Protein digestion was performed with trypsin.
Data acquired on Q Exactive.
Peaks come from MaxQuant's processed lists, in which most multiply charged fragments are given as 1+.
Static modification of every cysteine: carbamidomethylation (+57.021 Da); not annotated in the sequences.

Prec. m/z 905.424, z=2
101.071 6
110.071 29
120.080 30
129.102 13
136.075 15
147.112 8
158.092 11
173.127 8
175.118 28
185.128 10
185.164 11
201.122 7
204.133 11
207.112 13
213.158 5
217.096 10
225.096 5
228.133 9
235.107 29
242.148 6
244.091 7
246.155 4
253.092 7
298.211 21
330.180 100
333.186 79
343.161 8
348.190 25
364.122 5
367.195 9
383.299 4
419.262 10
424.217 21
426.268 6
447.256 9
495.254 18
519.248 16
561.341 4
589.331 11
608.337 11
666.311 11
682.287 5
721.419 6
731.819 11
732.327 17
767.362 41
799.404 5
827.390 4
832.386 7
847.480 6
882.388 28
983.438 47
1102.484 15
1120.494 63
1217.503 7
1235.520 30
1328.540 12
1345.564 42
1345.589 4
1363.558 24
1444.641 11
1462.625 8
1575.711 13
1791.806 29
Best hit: FSIVQDHTDTFADSAR
Certainty: 99%
Modifications: none
Elemental formula: C78H116N22O28
Theoretical neutral mass: 1808.8329 Da
Intensity explained: 79%
Backbone bonds with an ion: 13 of 15
Peak labels:
b3-H2O: 330.180
y3: 333.186
y10: 1120.494
y9: 983.438
y12-H2O: 1345.564
y7: 767.362
y11: 1235.520
immonium F: 120.080
immonium H: 110.071
b2: 235.107
y8: 882.388
y1: 175.118
b3: 348.190
y12: 1363.558
y13++ isotope: 732.327
y5: 519.248
y10-H2O: 1102.484
a2: 207.112
y14: 1575.711
y1-NH3: 158.092
y6: 666.311
y13-H2O: 1444.641
int IV-CO: 185.164
y13++: 731.819
a4: 419.262
b2-H2O: 217.096
int VQ: 228.133
b4: 447.256
int VQD: 343.161
int SI-CO: 173.127
y13: 1462.625
int QD: 244.091
int DH: 253.092
y11-H2O: 1217.503
int SI: 201.122
immonium Q: 101.071
a7: 799.404
y12++: 682.287
int DH-CO: 225.096
int IV: 213.158
y2: 246.155
b12-NH3: 1345.589
b7: 827.390